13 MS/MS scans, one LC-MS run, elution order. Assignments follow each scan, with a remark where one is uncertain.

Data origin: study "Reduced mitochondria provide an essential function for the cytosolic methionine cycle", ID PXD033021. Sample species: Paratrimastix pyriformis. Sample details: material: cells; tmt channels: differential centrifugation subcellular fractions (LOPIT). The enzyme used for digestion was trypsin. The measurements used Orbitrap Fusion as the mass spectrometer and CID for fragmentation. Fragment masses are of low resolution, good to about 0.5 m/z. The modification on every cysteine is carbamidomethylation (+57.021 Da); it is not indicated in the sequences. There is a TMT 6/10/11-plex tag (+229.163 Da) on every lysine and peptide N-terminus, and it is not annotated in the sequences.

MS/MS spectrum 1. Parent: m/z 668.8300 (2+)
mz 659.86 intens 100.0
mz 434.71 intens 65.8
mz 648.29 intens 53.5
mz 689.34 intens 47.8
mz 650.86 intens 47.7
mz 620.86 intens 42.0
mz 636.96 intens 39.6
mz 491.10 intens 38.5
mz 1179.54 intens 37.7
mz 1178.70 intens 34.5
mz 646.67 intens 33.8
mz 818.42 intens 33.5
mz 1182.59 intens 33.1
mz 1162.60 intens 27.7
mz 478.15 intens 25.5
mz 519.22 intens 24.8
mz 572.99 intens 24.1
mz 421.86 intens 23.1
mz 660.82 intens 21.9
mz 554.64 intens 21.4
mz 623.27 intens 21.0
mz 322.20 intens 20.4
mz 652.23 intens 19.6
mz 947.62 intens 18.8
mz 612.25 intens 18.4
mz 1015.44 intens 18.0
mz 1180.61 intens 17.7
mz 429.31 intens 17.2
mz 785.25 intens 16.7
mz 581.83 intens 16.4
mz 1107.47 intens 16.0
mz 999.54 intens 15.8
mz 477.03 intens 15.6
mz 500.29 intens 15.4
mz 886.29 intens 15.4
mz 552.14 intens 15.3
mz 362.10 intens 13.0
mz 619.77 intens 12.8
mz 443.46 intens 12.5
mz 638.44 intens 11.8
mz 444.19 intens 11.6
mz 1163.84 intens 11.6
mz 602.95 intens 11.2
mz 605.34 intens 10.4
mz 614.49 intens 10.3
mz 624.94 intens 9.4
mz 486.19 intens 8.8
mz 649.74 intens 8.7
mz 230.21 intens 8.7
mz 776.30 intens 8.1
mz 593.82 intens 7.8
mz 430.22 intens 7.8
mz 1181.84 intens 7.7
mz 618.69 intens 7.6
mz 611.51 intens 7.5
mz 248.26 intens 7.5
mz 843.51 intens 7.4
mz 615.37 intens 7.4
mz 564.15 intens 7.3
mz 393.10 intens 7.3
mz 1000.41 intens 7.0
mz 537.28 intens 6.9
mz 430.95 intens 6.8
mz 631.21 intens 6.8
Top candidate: CEEHTIYR (0.99)
Assigned peaks:
mz,ion
689.34,y5
818.42,y6
519.22,b2
648.29,b3
785.25,b4
393.10,b4++
886.29,b5
999.54,b6
500.29,b6++
1162.60,b7
581.83,b7++
631.21,b3-NH3
491.10,a2
659.86,prec-H2O++
1000.41,b6 13C

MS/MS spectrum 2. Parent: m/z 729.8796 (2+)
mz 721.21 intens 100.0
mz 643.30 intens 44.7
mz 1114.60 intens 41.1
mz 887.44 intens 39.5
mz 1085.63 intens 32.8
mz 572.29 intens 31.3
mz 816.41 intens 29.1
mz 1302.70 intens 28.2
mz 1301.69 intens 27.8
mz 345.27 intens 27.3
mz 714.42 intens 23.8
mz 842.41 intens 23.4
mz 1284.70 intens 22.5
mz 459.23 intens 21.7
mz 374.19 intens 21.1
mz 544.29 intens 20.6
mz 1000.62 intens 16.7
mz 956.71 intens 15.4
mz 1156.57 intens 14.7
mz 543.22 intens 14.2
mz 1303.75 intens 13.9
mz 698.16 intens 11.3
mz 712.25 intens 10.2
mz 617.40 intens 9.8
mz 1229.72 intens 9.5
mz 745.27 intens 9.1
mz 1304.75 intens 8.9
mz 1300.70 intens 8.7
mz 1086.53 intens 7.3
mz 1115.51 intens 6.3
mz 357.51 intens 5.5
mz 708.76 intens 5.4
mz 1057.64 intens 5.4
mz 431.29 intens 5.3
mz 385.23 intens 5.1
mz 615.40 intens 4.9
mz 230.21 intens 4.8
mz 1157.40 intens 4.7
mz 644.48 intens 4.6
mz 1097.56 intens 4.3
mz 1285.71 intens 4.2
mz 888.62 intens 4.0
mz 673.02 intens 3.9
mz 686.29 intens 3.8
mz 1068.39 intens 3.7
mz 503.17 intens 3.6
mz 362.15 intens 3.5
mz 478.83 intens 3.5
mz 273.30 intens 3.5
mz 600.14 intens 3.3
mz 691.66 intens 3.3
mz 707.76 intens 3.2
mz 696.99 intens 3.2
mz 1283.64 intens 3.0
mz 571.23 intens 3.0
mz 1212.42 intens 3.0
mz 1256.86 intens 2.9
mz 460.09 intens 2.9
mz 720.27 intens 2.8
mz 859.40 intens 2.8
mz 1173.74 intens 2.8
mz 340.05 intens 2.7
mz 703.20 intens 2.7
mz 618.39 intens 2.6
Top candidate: DNLAAQNEAQR (0.99)
Assigned peaks:
mz,ion
374.19,y3
503.17,y4
617.40,y5
745.27,y6
816.41,y7
887.44,y8
1000.62,y9
1114.60,y10
345.27,b1
459.23,b2
572.29,b3
643.30,b4
714.42,b5
842.41,b6
1085.63,b8
1156.57,b9
1284.70,b10
1097.56,y10-NH3
431.29,a2
544.29,a3
615.40,a4
1057.64,a8
721.21,prec-H2O++
460.09,b2 13C
618.39,y5 13C
644.48,b4 13C
888.62,y8 13C
1086.53,b8 13C
1115.51,y10 13C
1157.40,b9 13C
1285.71,b10 13C

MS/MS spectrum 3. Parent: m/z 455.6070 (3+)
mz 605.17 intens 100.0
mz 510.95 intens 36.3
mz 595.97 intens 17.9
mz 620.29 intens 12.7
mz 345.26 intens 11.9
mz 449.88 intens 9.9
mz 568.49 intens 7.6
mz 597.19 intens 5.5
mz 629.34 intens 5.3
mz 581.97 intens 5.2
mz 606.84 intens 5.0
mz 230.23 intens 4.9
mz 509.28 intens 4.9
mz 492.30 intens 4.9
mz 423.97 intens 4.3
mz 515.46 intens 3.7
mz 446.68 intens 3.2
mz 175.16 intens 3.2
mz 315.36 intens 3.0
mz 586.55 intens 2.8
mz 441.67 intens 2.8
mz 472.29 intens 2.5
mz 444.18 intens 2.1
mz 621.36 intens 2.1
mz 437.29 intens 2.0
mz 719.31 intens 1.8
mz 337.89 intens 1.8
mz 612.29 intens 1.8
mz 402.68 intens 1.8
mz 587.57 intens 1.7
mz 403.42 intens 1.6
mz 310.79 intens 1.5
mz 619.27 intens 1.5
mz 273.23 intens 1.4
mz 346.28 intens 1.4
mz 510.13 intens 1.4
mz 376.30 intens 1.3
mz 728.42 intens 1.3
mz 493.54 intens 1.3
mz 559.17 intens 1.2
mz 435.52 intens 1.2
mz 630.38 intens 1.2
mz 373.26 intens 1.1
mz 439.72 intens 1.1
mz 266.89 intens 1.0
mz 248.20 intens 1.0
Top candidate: DFQVNKR (0.99)
Assigned peaks:
mz,ion
175.16,y1
437.29,y5++
510.95,y6++
345.26,b1
492.30,b2
620.29,b3
595.97,b6++
515.46,y2-NH3
629.34,y3-NH3
449.88,prec-H2O+++
621.36,b3 13C
630.38,y3-NH3 13C

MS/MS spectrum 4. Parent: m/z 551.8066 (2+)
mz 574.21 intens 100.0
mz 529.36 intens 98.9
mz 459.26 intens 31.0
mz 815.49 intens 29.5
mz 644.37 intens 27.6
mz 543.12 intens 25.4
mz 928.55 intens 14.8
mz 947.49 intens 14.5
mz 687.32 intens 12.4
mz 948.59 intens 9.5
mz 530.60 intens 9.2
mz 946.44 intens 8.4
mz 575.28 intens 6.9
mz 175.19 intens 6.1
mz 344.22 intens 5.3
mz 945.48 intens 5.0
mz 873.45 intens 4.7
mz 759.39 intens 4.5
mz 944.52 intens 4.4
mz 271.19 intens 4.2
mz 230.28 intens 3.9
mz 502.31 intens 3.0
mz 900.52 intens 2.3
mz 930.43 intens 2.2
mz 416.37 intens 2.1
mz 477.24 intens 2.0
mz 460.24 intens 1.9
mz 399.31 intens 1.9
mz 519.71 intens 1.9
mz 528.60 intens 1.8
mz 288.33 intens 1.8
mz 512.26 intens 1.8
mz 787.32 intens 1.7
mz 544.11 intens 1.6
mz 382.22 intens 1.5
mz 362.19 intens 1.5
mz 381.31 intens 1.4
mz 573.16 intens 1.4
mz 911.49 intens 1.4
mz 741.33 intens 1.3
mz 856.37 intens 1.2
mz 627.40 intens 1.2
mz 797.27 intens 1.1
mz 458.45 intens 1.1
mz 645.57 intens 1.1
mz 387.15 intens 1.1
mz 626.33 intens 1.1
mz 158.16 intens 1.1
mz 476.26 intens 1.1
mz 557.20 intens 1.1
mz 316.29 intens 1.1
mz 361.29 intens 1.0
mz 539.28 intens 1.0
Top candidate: NDDIQLR (0.99)
Assigned peaks:
mz,ion
175.19,y1
416.37,y3
529.36,y4
644.37,y5
759.39,y6
344.22,b1
459.26,b2
574.21,b3
687.32,b4
815.49,b5
928.55,b6
271.19,y2-NH3
900.52,a6
543.12,prec-H2O++
460.24,b2 13C
575.28,b3 13C
645.57,y5 13C

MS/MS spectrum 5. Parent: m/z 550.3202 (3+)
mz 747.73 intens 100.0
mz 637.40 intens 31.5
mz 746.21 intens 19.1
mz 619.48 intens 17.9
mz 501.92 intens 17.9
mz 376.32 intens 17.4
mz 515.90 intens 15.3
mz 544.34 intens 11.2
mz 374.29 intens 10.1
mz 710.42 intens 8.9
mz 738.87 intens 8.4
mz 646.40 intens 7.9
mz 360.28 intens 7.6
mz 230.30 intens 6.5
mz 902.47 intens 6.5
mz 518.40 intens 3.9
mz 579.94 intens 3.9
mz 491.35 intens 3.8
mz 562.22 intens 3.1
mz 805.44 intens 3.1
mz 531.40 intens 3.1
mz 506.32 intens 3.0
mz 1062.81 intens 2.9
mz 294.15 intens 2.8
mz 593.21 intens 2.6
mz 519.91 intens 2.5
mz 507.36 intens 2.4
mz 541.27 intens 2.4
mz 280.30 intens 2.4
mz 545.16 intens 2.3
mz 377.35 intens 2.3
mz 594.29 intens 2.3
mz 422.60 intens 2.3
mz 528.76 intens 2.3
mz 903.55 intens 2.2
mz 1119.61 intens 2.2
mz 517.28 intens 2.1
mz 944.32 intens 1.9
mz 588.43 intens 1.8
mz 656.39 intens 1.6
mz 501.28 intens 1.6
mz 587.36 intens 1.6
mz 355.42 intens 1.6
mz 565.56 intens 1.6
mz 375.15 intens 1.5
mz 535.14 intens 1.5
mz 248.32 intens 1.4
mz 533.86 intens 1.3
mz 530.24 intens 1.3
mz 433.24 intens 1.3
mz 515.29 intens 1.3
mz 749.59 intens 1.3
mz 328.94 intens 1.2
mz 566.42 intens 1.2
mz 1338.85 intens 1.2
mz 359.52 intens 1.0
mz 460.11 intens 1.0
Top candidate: KCPWGADK (0.99)
Assigned peaks:
mz,ion
376.32,y1
491.35,y2
562.22,y3
619.48,y4
805.44,y5
902.47,y6
1062.81,y7
747.73,b2
374.29,b2++
515.90,b4++
579.94,b6++
637.40,b7++
377.35,y1 13C
903.55,y6 13C

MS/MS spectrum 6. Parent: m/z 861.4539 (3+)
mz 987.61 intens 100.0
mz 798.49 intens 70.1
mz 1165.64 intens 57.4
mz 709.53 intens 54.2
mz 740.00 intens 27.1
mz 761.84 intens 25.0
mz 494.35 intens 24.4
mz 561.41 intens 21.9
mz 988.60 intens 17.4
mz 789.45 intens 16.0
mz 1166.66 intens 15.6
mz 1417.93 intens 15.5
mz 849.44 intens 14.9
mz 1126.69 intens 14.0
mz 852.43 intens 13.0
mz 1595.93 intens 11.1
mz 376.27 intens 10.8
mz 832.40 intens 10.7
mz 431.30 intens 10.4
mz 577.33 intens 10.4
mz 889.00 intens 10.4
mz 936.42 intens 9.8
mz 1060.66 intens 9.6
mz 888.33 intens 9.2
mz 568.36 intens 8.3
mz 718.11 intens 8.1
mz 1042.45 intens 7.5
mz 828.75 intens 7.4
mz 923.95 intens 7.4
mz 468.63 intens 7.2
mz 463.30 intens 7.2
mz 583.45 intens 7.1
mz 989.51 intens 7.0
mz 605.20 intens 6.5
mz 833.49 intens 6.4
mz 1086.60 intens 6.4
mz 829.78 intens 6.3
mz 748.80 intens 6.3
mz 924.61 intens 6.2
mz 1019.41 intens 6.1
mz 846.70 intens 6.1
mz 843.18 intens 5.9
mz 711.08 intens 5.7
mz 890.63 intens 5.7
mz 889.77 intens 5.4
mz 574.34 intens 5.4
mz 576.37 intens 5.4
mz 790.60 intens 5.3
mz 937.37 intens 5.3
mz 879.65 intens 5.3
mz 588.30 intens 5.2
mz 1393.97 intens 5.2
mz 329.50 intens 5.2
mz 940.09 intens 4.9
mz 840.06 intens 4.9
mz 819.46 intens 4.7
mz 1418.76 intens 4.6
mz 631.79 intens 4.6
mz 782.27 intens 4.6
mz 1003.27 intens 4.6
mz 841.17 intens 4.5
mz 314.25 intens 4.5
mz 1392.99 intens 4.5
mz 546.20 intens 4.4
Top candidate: MTVPMM[+15.9949]TQPSFVPADQLSK (0.60); M[+15.9949]TVPMMTQPSFVPADQLSK (0.30); MTVPM[+15.9949]MTQPSFVPADQLSK (0.05)
Assigned peaks under the best match:
mz,ion
376.27,y1
463.30,y2
576.37,y3
819.46,y5
890.63,y6
987.61,y7
494.35,y7++
1086.60,y8
1417.93,y11
709.53,y11++
561.41,b3
789.45,b5
936.42,b6
1165.64,b8
631.79,b9++
1595.93,b12
798.49,b12++
940.09,b15++
1060.66,b17++
740.00,b11-H2O++
790.60,b5 13C
937.37,b6 13C
988.60,y7 13C
1166.66,b8 13C
1418.76,y11 13C

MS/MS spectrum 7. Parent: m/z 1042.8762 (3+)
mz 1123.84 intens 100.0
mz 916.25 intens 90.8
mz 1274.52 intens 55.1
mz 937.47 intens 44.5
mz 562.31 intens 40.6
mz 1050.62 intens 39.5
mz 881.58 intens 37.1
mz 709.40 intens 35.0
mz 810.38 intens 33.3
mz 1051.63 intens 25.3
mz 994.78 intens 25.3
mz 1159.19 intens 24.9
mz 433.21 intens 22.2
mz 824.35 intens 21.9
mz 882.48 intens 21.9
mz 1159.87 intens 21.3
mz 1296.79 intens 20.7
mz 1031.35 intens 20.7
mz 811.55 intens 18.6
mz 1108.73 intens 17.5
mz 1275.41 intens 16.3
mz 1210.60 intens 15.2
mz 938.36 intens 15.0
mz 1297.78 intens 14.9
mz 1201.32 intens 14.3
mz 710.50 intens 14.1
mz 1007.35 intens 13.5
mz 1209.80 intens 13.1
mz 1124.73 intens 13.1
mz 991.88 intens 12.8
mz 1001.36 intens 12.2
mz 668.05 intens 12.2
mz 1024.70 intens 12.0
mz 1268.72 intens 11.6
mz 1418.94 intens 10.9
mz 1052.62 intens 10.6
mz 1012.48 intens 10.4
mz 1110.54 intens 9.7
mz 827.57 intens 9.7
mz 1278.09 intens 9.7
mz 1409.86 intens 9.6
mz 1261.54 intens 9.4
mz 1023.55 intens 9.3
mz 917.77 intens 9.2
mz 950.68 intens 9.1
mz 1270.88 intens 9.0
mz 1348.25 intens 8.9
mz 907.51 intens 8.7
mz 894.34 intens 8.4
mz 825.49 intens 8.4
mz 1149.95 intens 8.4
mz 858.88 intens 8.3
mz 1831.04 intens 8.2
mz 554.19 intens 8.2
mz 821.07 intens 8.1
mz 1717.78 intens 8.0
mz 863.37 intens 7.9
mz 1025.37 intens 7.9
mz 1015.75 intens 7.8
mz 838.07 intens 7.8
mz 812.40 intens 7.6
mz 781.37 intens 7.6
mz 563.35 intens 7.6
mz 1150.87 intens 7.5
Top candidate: VTSGSYLIGYM[+15.9949]DGQLSTNLATFEGK (0.99)
Assigned peaks:
mz,ion
433.21,y2
562.31,y3
709.40,y4
810.38,y5
881.58,y6
994.78,y7
1108.73,y8
1296.79,y10
1409.86,y11
824.35,b6
937.47,b7
1050.62,b8
1270.88,b10
1717.78,b14
1831.04,b15
916.25,b15++
1123.84,b19++
1159.19,b20++
863.37,y6-H2O
950.68,b16-H2O++
1274.52,b22-H2O++
1209.80,y9 or b21++
563.35,y3 13C
710.50,y4 13C
811.55,y5 13C
825.49,b6 13C
882.48,y6 13C
938.36,b7 13C
1051.63,b8 13C
1297.78,y10 13C

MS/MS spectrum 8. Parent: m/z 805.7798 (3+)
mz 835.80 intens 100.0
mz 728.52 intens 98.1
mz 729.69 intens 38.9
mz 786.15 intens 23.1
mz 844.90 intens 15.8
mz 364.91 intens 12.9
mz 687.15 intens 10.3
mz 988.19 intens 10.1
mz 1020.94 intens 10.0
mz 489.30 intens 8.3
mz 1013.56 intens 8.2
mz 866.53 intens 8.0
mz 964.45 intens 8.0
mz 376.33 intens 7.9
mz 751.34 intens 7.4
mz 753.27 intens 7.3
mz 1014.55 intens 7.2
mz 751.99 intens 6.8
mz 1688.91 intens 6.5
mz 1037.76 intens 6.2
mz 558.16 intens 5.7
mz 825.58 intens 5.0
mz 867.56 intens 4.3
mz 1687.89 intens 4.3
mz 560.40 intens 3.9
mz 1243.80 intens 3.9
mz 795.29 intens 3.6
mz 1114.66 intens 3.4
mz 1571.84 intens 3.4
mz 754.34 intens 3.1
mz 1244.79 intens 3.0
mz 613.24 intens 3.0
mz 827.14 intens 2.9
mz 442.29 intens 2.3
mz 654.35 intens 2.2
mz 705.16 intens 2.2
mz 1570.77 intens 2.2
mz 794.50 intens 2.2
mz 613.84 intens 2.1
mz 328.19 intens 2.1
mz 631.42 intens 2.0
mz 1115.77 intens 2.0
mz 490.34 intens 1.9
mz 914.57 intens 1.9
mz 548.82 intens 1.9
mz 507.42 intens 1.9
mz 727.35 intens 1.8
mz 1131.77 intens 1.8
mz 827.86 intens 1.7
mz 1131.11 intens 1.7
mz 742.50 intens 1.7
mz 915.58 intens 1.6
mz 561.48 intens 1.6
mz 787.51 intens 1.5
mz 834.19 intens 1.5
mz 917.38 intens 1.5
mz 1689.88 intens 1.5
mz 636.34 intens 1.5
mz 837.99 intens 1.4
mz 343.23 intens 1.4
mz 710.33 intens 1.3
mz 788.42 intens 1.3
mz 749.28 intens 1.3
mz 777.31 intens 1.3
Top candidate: GFGYVLFTEEESVPAALK (0.99)
Assigned peaks:
mz,ion
376.33,y1
489.30,y2
560.40,y3
631.42,y4
728.52,y5
364.91,y5++
914.57,y7
654.35,b4
866.53,b6
1013.56,b7
1114.66,b8
1243.80,b9
687.15,b10++
751.34,b11++
1687.89,b13
844.90,b13++
1020.94,b17++
1570.77,b12-H2O
786.15,b12-H2O++
835.80,b13-H2O++
490.34,y2 13C
561.48,y3 13C
729.69,y5 13C
867.56,b6 13C
1115.77,b8 13C
1244.79,b9 13C

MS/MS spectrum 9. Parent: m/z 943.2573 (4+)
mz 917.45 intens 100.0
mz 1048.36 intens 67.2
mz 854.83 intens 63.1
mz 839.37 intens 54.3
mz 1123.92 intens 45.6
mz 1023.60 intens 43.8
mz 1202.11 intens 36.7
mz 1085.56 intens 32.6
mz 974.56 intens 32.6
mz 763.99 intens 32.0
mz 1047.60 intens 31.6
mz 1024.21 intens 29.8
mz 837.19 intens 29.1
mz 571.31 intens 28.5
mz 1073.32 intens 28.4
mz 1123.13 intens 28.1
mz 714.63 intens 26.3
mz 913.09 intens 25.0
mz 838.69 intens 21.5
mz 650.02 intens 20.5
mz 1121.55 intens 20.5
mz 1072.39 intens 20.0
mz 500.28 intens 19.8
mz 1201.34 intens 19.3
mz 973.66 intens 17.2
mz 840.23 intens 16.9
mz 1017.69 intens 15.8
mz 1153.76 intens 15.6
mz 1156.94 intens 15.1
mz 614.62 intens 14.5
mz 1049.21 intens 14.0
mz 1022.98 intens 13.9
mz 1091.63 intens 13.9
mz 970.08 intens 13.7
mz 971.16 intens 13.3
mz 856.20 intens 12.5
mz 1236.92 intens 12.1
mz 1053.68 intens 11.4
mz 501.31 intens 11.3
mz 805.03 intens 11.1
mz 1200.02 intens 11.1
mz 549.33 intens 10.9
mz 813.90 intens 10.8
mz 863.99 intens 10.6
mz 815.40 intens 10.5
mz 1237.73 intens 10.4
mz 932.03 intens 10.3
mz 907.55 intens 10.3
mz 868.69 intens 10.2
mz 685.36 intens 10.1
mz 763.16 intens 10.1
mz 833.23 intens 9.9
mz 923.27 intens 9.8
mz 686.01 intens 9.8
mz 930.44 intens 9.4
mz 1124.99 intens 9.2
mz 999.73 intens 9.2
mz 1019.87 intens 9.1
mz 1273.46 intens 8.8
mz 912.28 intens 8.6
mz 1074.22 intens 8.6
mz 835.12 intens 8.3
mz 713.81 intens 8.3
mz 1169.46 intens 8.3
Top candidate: EVIPFDSPLAAGVTVVIRPNSPTGDFM[+15.9949]TLPEVR (0.90)
Assigned peaks:
mz,ion
500.28,y4
917.45,y16++
973.66,y17++
1022.98,y18++
1123.13,y20++
1201.34,y22++
571.31,b3
815.40,b5
930.44,b6
1017.69,b7
913.09,b16++
1047.60,b18++

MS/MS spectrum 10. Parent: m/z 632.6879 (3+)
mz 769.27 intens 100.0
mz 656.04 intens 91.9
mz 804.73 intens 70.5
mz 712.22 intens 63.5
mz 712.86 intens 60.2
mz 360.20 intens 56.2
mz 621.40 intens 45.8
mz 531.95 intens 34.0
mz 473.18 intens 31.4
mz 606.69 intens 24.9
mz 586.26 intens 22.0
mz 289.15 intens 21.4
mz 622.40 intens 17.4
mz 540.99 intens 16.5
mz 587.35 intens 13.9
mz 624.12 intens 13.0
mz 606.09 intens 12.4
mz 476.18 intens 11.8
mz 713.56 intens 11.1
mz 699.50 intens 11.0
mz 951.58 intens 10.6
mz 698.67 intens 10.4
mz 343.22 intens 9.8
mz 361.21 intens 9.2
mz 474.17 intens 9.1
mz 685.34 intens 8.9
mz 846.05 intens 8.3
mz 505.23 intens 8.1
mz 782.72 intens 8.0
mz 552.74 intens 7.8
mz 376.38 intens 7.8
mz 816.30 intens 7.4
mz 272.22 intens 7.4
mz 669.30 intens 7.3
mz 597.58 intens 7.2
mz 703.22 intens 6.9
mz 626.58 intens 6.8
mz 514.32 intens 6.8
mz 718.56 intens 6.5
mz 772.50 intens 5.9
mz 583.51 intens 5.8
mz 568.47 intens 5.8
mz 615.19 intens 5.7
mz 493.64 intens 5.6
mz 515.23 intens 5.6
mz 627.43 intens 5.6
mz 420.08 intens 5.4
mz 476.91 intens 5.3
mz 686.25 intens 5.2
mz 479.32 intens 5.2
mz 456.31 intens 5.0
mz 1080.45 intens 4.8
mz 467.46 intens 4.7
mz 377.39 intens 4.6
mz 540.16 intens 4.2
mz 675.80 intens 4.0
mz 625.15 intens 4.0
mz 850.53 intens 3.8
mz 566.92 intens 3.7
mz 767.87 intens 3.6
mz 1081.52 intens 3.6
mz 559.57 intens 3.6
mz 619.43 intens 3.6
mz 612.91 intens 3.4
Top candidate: TTLSAFTEMVLLANR (0.99)
Assigned peaks:
mz,ion
289.15,y2
360.20,y3
473.18,y4
586.26,y5
685.34,y6
850.53,b6
951.58,b7
476.18,b7++
1080.45,b8
540.99,b8++
606.69,b9++
656.04,b10++
712.22,b11++
769.27,b12++
804.73,b13++
272.22,y2-NH3
456.31,y4-NH3
531.95,b8-H2O++
343.22,y6++ or y3-NH3
361.21,y3 13C
474.17,y4 13C
686.25,y6 13C
1081.52,b8 13C

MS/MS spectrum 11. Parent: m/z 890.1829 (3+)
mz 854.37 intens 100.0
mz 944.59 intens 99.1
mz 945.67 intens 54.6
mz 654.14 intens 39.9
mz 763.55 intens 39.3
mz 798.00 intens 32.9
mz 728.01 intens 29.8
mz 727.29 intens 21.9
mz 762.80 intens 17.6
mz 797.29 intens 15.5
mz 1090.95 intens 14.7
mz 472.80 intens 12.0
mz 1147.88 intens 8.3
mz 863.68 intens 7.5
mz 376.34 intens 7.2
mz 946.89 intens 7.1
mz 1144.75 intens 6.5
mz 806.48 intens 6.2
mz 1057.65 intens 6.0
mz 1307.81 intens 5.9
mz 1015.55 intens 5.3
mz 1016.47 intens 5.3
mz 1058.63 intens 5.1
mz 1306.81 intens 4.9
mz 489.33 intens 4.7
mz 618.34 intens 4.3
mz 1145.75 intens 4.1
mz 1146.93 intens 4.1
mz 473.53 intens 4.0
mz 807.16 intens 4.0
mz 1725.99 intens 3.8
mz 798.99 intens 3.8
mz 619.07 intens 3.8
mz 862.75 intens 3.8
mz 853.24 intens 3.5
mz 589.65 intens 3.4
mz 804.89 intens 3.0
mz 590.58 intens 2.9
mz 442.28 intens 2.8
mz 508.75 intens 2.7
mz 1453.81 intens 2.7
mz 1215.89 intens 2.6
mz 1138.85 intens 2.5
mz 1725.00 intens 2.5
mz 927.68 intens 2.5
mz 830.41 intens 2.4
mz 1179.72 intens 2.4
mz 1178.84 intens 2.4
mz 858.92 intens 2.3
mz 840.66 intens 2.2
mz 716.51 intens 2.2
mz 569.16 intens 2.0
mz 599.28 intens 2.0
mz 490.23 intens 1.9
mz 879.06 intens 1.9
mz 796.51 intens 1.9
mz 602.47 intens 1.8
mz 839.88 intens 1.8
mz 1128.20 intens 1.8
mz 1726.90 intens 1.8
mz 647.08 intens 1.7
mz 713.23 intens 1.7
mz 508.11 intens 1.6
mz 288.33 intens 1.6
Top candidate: VLFLQGGAYGAFASIPMNLLK (0.99)
Assigned peaks:
mz,ion
376.34,y1
489.33,y2
602.47,y3
716.51,y4
1057.65,y7
1144.75,y8
1215.89,y9
442.28,b2
1015.55,b8
618.34,b10++
1306.81,b11
654.14,b11++
1453.81,b12
727.29,b12++
762.80,b13++
806.48,b14++
1090.95,b19++
797.29,b14-H2O++
472.80,y6++ or b7++
944.59,y6 or b7
490.23,y2 13C
1145.75,y8 13C

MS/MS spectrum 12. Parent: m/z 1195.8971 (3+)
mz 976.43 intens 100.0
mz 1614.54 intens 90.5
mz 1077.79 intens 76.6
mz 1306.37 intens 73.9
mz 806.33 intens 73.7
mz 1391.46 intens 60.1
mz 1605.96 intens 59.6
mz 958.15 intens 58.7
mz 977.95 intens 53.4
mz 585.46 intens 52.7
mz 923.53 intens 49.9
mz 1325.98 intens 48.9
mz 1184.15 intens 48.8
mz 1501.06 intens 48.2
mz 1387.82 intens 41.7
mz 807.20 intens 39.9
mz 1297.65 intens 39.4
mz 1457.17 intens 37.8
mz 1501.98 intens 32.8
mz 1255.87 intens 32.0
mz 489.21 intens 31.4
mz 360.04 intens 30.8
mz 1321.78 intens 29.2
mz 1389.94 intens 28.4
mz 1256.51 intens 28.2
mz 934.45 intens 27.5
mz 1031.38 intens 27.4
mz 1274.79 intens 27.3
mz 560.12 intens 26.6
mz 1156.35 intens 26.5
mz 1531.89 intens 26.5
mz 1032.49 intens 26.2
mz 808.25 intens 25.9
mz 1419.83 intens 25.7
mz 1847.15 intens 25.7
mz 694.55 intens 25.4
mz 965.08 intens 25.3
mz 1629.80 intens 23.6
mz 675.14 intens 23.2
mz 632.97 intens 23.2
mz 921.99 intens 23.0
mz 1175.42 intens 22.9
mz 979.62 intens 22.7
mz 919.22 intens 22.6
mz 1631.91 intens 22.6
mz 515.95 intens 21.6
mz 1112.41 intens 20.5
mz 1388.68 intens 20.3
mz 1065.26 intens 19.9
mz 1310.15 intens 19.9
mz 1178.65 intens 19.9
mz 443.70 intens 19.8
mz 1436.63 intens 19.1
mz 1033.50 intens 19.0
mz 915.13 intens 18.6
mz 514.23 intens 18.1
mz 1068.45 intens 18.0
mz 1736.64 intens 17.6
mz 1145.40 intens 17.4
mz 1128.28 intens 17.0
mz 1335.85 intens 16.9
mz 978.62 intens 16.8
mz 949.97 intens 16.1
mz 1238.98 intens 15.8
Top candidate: NVAATMDVDQLIEDTSSMNMLTGLMDAEANR (0.99)
Assigned peaks:
mz,ion
360.04,y3
489.21,y4
806.33,y7
976.43,y9
1077.79,y10
1321.78,y12
514.23,b3
585.46,b4
1274.79,b10
1387.82,b11
694.55,b11++
1629.80,b13
923.53,b15++
958.15,b16-H2O++
1501.06,b12 or y27++
807.20,y7 13C
1388.68,b11 13C

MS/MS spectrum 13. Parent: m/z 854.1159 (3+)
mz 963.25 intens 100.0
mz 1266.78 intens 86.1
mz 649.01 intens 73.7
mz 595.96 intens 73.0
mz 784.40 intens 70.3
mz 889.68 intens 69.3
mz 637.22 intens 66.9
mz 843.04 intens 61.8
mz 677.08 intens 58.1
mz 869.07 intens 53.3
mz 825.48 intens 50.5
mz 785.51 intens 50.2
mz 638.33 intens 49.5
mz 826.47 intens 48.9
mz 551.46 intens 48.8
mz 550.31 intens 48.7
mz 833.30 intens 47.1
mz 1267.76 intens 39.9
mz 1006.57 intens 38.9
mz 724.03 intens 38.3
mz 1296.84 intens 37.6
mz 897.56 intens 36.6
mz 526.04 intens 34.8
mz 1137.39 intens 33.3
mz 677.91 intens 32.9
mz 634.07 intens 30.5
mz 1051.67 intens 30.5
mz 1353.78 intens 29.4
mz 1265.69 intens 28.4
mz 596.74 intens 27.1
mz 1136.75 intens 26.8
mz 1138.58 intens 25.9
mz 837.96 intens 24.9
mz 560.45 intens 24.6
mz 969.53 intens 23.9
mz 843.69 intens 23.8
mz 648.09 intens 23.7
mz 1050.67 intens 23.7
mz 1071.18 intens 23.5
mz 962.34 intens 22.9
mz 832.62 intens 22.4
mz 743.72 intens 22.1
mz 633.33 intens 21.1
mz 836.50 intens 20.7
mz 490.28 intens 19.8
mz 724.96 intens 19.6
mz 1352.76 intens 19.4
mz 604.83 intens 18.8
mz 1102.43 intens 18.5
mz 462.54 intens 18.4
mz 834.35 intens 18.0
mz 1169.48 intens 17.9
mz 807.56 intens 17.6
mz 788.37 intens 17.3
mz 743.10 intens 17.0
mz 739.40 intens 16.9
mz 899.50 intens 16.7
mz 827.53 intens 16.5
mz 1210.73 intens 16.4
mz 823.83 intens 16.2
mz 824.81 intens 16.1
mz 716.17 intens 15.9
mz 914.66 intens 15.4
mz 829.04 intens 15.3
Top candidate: TLFFSPGASASPAEALFSFLDR (0.90)
Assigned peaks:
mz,ion
550.31,y4
637.22,y5
784.40,y6
897.56,y7
1265.69,y11
633.33,y11++
1352.76,y12
677.08,y12++
825.48,b5
1050.67,b8
832.62,b15++
807.56,b5-H2O